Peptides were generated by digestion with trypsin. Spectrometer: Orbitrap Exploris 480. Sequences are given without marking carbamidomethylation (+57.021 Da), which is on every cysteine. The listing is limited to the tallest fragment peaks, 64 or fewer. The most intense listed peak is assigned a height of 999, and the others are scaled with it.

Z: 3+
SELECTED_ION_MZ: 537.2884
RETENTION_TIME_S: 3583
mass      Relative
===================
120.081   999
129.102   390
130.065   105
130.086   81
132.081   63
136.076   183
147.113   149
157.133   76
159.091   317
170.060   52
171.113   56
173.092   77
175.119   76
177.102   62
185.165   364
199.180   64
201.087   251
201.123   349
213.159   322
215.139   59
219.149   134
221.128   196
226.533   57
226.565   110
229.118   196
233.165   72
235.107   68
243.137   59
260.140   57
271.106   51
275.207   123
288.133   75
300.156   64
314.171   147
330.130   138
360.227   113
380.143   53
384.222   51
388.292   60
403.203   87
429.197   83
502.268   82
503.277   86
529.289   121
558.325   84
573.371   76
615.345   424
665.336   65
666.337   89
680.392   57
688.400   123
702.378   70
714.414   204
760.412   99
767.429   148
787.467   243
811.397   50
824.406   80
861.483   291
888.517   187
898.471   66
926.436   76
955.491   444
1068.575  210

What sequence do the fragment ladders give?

The precursor m/z of 537.2884 at charge 3+ translates to a neutral mass of 1608.843 Da.

The y-ion series, read from the C-terminus, with a start of 19.018 (water plus a proton):
y1 147.113: +128.095 = K
y2 275.207: +128.094 = K
y3 388.292: +113.085 = L/I
y5 680.392: +292.100 = tentatively E + Y, order unknown
y6 767.429: +87.037 = S
y7 898.471: +131.042 = M
y8 955.491: +57.020 = G
y9 1068.575: +113.084 = L/I
From: last y ion; to: whole peptide (MH+); difference: 541.28 = an unresolved gap

In the b series, reading runs from the N-terminus and begins at a proton (1.007):
b2 229.118: +228.111 = tentatively D + L/I, or E + V, or M + P, order unknown
b3 300.156: +71.038 = A
b4 429.197: +129.041 = E

Given the precursor mass, the b ion at 429.197 and the y ion at 1068.575 break bonds that are 113.09 apart: L/I

Together the steps give (228.111 Da)AELLGMS(292.100 Da)LKK, with each open stretch written as its mass. Any L could be I.

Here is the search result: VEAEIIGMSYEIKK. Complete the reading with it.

VE accounts for the 228.111 gap (calc. 228.111).
YE accounts for the 292.100 gap (calc. 292.106).
Calculated mass 1608.843 Da; observed 1608.843 Da.

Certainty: confident, 99%
Fragment assignments:
129.102 → y1-H2O
130.086 → y1-NH3
136.076 → Imm-Y
147.113 → y1
201.123 → a2
229.118 → b2
275.207 → y2
300.156 → b3
314.171 → internal AEI
330.130 → internal EAE
380.143 → internal SYE
384.222 → y6(2+)
388.292 → y3
429.197 → b4
680.392 → y5
767.429 → y6
898.471 → y7
955.491 → y8
1068.575 → y9